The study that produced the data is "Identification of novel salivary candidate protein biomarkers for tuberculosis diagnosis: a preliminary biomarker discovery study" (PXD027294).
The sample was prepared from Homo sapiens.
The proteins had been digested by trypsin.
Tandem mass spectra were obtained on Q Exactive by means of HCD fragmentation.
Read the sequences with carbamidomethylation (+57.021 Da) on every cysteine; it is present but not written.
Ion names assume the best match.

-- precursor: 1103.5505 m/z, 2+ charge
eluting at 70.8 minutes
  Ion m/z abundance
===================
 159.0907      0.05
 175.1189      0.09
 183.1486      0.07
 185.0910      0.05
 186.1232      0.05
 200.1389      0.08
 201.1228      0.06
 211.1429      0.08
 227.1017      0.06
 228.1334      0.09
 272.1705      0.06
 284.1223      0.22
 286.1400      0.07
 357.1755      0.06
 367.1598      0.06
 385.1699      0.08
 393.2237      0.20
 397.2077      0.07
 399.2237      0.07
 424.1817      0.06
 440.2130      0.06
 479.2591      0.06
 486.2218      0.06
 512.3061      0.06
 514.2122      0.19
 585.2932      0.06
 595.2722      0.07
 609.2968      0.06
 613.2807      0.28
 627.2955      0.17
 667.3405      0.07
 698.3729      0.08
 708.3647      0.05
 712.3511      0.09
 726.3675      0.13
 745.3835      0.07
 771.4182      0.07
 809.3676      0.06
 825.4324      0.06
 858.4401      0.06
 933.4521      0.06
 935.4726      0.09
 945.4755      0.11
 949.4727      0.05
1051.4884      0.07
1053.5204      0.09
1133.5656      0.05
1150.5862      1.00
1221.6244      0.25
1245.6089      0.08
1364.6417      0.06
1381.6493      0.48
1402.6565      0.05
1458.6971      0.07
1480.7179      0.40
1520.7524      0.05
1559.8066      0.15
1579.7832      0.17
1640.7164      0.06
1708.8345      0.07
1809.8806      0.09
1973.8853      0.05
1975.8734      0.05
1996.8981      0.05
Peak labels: -
Proposed sequence: no peptide assigned
Precursor neutral mass: 2205.086 Da